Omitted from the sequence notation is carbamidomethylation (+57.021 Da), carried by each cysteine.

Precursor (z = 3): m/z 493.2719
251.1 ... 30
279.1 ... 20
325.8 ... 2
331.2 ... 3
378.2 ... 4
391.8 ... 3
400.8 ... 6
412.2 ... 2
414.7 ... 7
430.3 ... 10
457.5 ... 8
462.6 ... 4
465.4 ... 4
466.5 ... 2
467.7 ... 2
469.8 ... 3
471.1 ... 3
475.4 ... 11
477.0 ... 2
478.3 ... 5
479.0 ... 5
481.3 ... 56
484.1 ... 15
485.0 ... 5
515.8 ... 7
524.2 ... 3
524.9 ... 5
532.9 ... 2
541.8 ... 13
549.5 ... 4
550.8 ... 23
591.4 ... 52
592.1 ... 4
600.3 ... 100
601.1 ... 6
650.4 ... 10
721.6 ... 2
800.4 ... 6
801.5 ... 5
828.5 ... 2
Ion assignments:
y5: 549.5
y6: 650.4
y6++: 325.8
y7: 721.6
y10++: 550.8
y11++: 600.3
b2: 279.1
b3: 378.2
b7: 828.5
b7++: 414.7
b8++: 465.4
y10-H2O++: 541.8
y11-H2O++: 591.4
a2: 251.1
Potential peptides:
#1 DYVEHIATLVSPK(+6) [0.55]
Measured neutral mass: 1476.794 Da

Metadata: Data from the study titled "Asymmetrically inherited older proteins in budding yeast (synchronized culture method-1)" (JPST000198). This sample is of Saccharomyces cerevisiae origin. The proteins had been digested by trypsin. Instrument: LTQ Orbitrap. Fragments were measured at unit resolution, so match them within 0.5 m/z.